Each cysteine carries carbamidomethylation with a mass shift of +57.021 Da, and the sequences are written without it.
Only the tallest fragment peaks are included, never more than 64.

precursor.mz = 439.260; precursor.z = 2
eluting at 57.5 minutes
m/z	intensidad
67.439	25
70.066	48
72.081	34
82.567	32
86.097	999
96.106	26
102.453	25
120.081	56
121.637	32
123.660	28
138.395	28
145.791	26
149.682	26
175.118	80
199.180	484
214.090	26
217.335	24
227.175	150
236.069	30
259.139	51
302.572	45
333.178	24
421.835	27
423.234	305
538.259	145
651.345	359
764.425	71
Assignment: ILLDFTR - high, 99%
Formula: C41H68N10O11
Monoisotopic mass: 876.5069 Da
Explained intensity: 84%
Bond coverage: 5 of 6
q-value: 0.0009
From protein: Glutamate synthase [NADH] (ASPBRDRAFT_195651, A0A1L9UMR5)
Residues: 1528-1534
Protein's organism: Aspergillus brasiliensis
Observed mass: 876.505 Da
Explained peaks: 86.097: immonium L/I | 120.081: immonium F | 175.118: y1 | 199.180: a2 | 227.175: b2 | 259.139: y2-17 | 423.234: y3 | 538.259: y4 | 651.345: y5 | 764.425: y6

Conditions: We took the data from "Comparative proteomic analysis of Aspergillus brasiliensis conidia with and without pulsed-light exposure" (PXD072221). The sample analysed here came from Aspergillus brasiliensis CBS 101740. Digestion enzyme: trypsin. The mass spectrometer used for acquisition was Q Exactive HF.